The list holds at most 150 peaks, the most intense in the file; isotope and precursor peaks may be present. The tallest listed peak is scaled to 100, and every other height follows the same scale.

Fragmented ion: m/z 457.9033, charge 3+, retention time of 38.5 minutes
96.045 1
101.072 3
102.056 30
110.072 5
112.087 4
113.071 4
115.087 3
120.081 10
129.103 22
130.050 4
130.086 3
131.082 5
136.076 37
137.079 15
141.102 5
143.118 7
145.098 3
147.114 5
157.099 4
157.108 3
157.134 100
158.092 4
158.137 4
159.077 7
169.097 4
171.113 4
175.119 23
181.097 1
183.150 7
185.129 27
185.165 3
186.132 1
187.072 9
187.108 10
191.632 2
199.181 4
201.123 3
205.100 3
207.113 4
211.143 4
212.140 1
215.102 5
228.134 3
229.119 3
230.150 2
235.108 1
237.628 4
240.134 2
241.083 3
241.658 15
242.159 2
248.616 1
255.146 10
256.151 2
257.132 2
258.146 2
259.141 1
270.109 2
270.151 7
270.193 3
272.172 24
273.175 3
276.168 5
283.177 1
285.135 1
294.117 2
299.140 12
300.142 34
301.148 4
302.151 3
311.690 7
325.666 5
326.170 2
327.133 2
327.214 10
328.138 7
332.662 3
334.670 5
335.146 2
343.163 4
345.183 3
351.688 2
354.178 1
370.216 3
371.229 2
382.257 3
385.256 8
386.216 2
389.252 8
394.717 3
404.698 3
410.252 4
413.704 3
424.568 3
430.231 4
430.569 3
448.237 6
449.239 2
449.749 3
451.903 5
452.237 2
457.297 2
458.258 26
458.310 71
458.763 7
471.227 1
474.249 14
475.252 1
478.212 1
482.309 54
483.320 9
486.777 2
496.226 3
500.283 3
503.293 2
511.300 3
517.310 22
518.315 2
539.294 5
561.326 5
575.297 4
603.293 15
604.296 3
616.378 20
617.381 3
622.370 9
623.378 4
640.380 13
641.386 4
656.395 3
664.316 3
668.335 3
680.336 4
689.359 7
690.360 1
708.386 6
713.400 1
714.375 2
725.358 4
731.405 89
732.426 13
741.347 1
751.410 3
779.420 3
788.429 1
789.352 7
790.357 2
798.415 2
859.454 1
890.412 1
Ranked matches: {"RDHSPAFLIC(cam)R": "90%"}
PTMs: carbamidomethylation on C10
Formula: C59H94N20O16S
Precursor error: +0.2 ppm
Intensity explained: 8%
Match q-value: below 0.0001
From protein: Putative ferric uptake regulator, Fur family (Pden_4139, A1B9K9)
Neutral mass: 1370.688 Da
Stretches of unproven order: R1-H3, F7-L8
Fragment annotation:
- 175.119: y1
- 120.081: imm(F)
- 448.237: y3
- 708.386: y5
- 110.072: imm(H)
- 451.903: parent-H2O^3+
- 430.231: y7-NH3^2+
- 112.087: imm(R-NH3)
- 158.092: y1-NH3
- 332.662: b6^2+
- 779.420: y6
- 664.316: b6
- 205.100: b3^2+
- 496.226: b4
- 157.108: y1-H2O
- 449.239: y3 13C
- 335.146: y2
- 452.237: parent-H2O^3+ 13C
- 859.454: y7-NH3
- 478.212: b4-H2O
- 248.616: b4^2+
Further peaks fit a co-eluting peptide: RLGM(ox)EEGTPLPR (3+, m/z 457.91): b2 270.193, y2 272.172, b3 327.214, y3 385.256, b4 474.249, y4 482.309, b5 603.293, y6 640.380, b7 789.352

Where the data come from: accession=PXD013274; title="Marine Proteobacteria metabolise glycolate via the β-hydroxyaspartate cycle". Sample from Paracoccus denitrificans PD1222. The sample: strain: PD1222; material: cells; time: mid-exponential phase; extract: SDS lysate, tryptic peptides (SP3). The digestion used trypsin. Which instrument? Q Exactive.